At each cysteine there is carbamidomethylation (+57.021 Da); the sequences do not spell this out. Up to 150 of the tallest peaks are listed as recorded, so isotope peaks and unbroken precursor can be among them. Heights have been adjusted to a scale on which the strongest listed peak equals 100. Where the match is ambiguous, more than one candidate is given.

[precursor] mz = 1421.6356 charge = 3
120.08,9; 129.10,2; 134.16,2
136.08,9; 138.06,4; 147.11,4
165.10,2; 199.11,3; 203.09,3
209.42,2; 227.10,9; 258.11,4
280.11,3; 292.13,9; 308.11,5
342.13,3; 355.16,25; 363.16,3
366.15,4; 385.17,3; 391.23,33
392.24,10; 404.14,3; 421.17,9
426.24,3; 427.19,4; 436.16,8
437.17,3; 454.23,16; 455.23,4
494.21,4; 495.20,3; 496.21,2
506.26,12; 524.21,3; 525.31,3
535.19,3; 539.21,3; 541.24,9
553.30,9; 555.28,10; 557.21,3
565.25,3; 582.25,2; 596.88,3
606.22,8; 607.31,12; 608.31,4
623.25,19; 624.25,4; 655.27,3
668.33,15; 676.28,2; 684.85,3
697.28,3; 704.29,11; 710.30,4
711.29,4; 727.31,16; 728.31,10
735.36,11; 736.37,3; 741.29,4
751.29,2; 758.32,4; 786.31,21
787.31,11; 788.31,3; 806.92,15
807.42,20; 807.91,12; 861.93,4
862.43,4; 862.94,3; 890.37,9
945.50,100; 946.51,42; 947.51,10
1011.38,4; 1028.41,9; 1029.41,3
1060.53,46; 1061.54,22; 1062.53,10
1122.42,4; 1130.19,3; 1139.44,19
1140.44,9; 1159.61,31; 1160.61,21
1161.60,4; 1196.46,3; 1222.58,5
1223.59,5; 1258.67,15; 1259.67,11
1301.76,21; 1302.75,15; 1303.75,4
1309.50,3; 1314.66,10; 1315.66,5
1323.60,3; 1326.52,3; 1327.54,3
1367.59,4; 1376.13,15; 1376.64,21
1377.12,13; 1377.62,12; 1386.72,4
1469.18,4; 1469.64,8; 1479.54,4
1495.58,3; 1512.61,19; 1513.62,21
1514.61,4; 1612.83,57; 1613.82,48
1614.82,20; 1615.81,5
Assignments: y(1) (147.11) | y(3) (391.23) | y(4) (506.26) | y(5) (607.31) | y(6) (735.36) | y(8) (945.50) | y(9) (1060.53) | y(10) (1159.61) | y(11) (1258.67) | y(12) (1386.72) | y(14) (1612.83) | y(14)^2 (806.92) | y(23)^2 (1376.13) | y(24)^2 (1469.18) | b(2) (203.09) | b(3) (366.15) | b(4) (494.21) | b(5) (623.25) | b(6) (786.31) | b(12) (1512.61) | y(1)-H2O (129.10) | y(12)-H2O^2 (684.85) | y(15)-H2O^2 (861.93) | b(5)-NH3 (606.22) | b(11)-NH3 (1309.50) | b(12)-NH3 (1495.58) | a(6) (758.32) | internal PE-CO (199.11) | internal PE (227.10) | internal QE (258.11) | internal FC-CO (280.11) | internal YQ (292.13) | internal FC (308.11) | internal PED (342.13) | internal QPE (355.16) | internal AYQ (363.16) | internal YQE (421.17) | internal PNSQ (427.19) | internal CFQ (436.16) | internal PEQV (454.23) | internal PNSQN (541.24) | internal PEQVV (553.30) | internal PIQTD (555.28) | internal PEDTNF (704.29) | immonium F (120.08) | immonium Y (136.08) | y(3) isotope (392.24) | internal CFQ isotope (437.17) | y(5) isotope (608.31) | b(5) isotope (624.25) | y(6) isotope (736.37) | b(6) isotope (787.31) | b(6) 2nd isotope (788.31) | y(14)^2 isotope (807.42) | y(15)-H2O^2 isotope (862.43) | y(15)-H2O^2 2nd isotope (862.94) | y(8) isotope (946.51) | y(8) 2nd isotope (947.51) | y(9) isotope (1061.54) | y(10) isotope (1160.61) | y(10) 2nd isotope (1161.60) | y(11) isotope (1259.67) | b(12) isotope (1513.62) | y(14) isotope (1613.82) | y(14) 2nd isotope (1614.82) | y(14) 3rd isotope (1615.81)
Peptide call: MAYQEYPNSQNWPEDTNFCFQPEQVVDPIQTDPFK
Confidence in the match: confident, 99%
Molecular formula: C191H268N46O62S2
Mass error: +4.1 ppm
Intensity explained: 72%
Bonds covered: 18 of 34
From protein: Microtubule-associated protein 4 (MAP4, P27816)

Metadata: Taxonomy: Homo sapiens. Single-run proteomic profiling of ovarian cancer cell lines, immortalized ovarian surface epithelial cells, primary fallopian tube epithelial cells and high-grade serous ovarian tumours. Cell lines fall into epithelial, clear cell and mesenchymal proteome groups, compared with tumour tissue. The sample: material: cell line; strain: IOSE7675. Proteins were proteolysed with trypsin. Which fragmentation method? HCD.